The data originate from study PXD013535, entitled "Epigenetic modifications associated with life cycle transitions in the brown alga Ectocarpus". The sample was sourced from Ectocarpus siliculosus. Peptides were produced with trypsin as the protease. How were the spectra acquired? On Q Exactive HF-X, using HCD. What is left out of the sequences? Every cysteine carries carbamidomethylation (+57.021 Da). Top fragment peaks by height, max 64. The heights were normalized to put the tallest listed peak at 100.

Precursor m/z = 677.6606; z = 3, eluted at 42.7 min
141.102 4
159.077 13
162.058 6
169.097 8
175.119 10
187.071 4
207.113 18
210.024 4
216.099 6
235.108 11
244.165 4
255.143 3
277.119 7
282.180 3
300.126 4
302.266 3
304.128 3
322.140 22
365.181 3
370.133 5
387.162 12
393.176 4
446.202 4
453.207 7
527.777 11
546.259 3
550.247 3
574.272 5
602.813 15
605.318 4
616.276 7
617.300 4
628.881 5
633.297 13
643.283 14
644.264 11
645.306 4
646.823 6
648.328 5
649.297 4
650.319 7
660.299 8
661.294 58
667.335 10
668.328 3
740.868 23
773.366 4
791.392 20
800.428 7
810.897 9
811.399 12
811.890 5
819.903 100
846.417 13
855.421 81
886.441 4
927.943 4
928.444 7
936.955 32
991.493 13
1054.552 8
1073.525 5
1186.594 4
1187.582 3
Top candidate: SAYAGTFEGRPSSFQQAAR
Assignment confidence: secure, 99%
Molecular formula: C88H131N27O29
Monoisotopic mass: 2029.9606 Da
Explained intensity: 61%
Bond coverage: 9 of 18
From protein: PDZ domain-containing protein (Esi_0486_0010, D8LNJ5)
Precursor neutral mass: 2029.960 Da
Order taken from the database: S1-A2, G9-R10, P11-A18
Labelled peaks:
y1: 175.12
y9: 991.49
y11 2+: 602.81
y12 2+: 667.34
y13 2+: 740.87
y14 2+: 791.39
y15 2+: 819.90
y16 2+: 855.42
y17 2+: 936.96
b2: 159.08
b3: 322.14
b4: 393.18
y11-NH3: 1187.58
y15-H2O 2+: 810.90
y16-H2O 2+: 846.42
y17-H2O 2+: 927.94
y17-NH3 2+: 928.44
b3-H2O: 304.13
a4: 365.18
EG internal: 187.07
AY-CO internal: 207.11
AY internal: 235.11
FE internal: 277.12
y15-H2O 2+ isotope: 811.40